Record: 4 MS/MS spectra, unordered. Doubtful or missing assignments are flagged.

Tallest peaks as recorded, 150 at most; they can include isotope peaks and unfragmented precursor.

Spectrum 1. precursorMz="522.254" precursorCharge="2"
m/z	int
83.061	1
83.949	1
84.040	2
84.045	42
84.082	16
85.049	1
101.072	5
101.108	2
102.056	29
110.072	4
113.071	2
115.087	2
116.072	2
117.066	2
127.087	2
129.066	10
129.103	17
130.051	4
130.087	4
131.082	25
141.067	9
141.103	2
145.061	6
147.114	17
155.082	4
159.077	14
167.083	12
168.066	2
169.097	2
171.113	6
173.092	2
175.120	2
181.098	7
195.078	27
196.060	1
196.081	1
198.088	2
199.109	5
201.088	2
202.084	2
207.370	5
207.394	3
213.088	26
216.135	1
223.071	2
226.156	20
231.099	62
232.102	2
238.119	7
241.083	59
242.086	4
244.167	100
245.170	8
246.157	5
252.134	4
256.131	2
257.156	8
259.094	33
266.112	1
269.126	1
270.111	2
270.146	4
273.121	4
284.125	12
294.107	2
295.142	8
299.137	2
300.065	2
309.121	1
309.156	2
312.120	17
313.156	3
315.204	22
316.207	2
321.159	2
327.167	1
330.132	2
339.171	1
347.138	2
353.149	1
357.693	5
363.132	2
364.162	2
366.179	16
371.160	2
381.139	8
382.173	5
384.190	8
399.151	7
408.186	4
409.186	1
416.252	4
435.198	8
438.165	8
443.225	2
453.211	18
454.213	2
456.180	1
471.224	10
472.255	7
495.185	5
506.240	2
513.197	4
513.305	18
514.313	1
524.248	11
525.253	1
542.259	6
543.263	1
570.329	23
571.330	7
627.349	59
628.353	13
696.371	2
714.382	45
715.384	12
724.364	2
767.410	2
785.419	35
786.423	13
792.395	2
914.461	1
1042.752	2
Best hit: EEAHTTDLK
Conf.: 35%
Other candidates: something unlisted - 65%
Labelled peaks: 231.10 -> a2, 241.08 -> b2-H2O, 714.38 -> y6, 84.05 -> imm. E-H2O, 785.42 -> y7, 259.09 -> b2, 102.06 -> a1, 312.12 -> b3-H2O, 129.10 -> y1-H2O, 147.11 -> y1, 84.08 -> imm. K-NH3, 786.42 -> y7 13C, 715.38 -> y6 13C, 357.69 -> y6 2+, 110.07 -> imm. H, 130.09 -> y1-NH3, 242.09 -> b2-H2O 13C, 101.11 -> imm. K, 696.37 -> y6-H2O, 232.10 -> a2 13C, 767.41 -> y7-H2O, 330.13 -> b3, 914.46 -> y8, 85.05 -> imm. E-H2O 13C

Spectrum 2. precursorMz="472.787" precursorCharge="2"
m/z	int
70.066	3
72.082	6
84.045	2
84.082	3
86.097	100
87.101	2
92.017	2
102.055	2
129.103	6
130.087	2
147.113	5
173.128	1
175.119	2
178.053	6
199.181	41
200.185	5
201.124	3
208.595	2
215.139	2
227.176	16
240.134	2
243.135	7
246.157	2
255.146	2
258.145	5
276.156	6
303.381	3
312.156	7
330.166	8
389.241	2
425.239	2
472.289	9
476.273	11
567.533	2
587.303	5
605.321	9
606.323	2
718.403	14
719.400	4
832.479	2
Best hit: LLIESLEK
Conf.: 95%
Labelled peaks: 86.10 -> imm. L/I, 199.18 -> a2, 227.18 -> b2, 718.40 -> y6, 476.27 -> y4, 605.32 -> y5, 330.17 -> internal-IES, 243.14 -> internal-IE, 312.16 -> internal-IES-H2O, 276.16 -> y2, 129.10 -> y1-H2O, 258.15 -> y2-H2O, 147.11 -> y1, 200.19 -> a2 13C, 587.30 -> y5-H2O, 719.40 -> y6 13C, 201.12 -> internal-SL, 84.08 -> imm. K-NH3, 84.05 -> imm. E-H2O, 130.09 -> y1-NH3, 215.14 -> internal-IE-CO, 606.32 -> y5 13C, 389.24 -> y3, 87.10 -> imm. L/I 13C, 102.06 -> imm. E, 173.13 -> internal-SL-CO

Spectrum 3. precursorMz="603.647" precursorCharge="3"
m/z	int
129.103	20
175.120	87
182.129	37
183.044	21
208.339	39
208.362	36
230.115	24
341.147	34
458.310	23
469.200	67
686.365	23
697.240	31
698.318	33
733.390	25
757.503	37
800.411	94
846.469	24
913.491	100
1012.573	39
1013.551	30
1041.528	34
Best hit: unidentified

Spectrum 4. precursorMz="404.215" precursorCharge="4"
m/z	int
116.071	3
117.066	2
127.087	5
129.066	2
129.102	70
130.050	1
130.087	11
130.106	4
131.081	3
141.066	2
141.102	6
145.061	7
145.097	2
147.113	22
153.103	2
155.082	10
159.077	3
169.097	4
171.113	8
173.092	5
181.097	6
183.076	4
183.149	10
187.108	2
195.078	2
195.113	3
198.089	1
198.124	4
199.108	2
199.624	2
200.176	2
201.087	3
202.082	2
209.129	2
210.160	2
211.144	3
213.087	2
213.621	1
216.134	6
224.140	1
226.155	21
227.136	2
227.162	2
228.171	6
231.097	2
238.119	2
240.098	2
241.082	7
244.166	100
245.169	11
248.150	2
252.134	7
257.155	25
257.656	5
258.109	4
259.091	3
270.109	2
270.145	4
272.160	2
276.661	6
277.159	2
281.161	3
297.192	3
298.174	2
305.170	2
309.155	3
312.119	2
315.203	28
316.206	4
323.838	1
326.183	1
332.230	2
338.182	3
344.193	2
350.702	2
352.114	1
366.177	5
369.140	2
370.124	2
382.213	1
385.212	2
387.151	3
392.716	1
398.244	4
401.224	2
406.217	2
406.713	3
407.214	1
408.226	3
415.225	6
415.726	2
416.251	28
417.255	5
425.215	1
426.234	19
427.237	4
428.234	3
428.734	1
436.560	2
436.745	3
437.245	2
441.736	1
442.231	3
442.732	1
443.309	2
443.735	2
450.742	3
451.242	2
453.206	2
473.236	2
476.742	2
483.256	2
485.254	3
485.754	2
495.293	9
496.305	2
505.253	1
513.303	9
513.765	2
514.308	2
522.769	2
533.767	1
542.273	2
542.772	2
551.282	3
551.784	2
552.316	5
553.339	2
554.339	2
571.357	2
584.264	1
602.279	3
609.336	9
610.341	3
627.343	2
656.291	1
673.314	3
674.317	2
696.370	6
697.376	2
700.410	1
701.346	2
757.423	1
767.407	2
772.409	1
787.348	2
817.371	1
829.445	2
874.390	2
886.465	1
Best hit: KVSKQEEASGGPTAPK
Conf.: 90%
Labelled peaks: 244.17 -> y2, 129.10 -> y1-H2O, 416.25 -> y4, 315.20 -> b3, 257.16 -> y5 2+, 147.11 -> y1, 226.16 -> y2-H2O, 245.17 -> y2 13C, 130.09 -> y1-NH3, 155.08 -> internal-GP, 513.30 -> y5, 495.29 -> y5-H2O, 609.34 -> y7-H2O, 171.11 -> internal-PT-CO, 241.08 -> internal-EE-H2O, 252.13 -> internal-PTA-H2O, 145.06 -> internal-SG, 216.13 -> internal-SK, 415.23 -> b7 2+, 141.10 -> internal-AP-CO, 276.66 -> y6-H2O 2+, 181.10 -> internal-PT-H2O, 228.17 -> b2, 696.37 -> y8-H2O, 417.26 -> y4 13C, 127.09 -> internal-GP-CO, 257.66 -> y5 2+ 13C, 173.09 -> internal-TA, 552.32 -> y6-H2O, 169.10 -> internal-AP, 198.12 -> internal-SK-H2O, 398.24 -> y4-H2O, 316.21 -> b3 13C, 258.11 -> internal-QE, 270.15 -> internal-PTA, 130.11 -> y1-H2O 13C, 183.08 -> internal-EA-H2O, 442.23 -> b8-NH3 2+, 211.14 -> b2-NH3, 450.74 -> b8 2+, 259.09 -> internal-EE, 551.28 -> b11 2+, 485.25 -> b9-H2O 2+, 406.71 -> b7-NH3 2+, 159.08 -> internal-AS, 610.34 -> y7-H2O 13C, 387.15 -> internal-QEE, 201.09 -> internal-EA, 131.08 -> internal-AS-CO, 297.19 -> b3-H2O, 199.11 -> internal-PT, 344.19 -> internal-SKQ, 451.24 -> b8 2+ 13C, 415.73 -> b7 2+ 13C, 117.07 -> internal-SG-CO, 210.16 -> b2-H2O, 199.62 -> y4-H2O 2+, 627.34 -> y7, 473.24 -> internal-SKQE, 231.10 -> internal-EE-CO, 406.22 -> b7-H2O 2+, 248.15 -> y5-H2O 2+, 542.27 -> b11-H2O 2+, 145.10 -> internal-TA-CO, 697.38 -> y8-H2O 13C, 767.41 -> y9-H2O, 571.36 -> b5, 522.77 -> b10 2+, 240.10 -> internal-QE-H2O, 485.75 -> b9-H2O 2+ 13C, 202.08 -> internal-SGG, 298.17 -> b3-NH3, 187.11 -> internal-VS, 141.07 -> internal-AS-H2O, 542.77 -> b11-H2O 2+ 13C, 514.31 -> y5 13C, 551.78 -> b11 2+ 13C, 829.45 -> b7, 277.16 -> y6-H2O 2+ 13C, 513.77 -> b10-H2O 2+, 305.17 -> y7-H2O 2+, 350.70 -> b6 2+, 369.14 -> internal-QEE-H2O, 200.18 -> a2, 326.18 -> internal-SKQ-H2O, 441.74 -> b8-H2O 2+, 407.21 -> b7-NH3 2+ 13C, 442.73 -> b8-NH3 2+ 13C

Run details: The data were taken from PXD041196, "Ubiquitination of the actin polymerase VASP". The biological source of the sample is Homo sapiens. Sample conditions: strain: HEK293; material: immunoprecipitated Myc-VASP gel band; genotype: overexpression of Myc-tagged human VASP; treatment: MG-132; dose: 10 µM; time: 1 h; extract: Myc immunoprecipitation. Enzyme: trypsin. For these measurements the instrument was Q Exactive HF and fragmentation was done by HCD.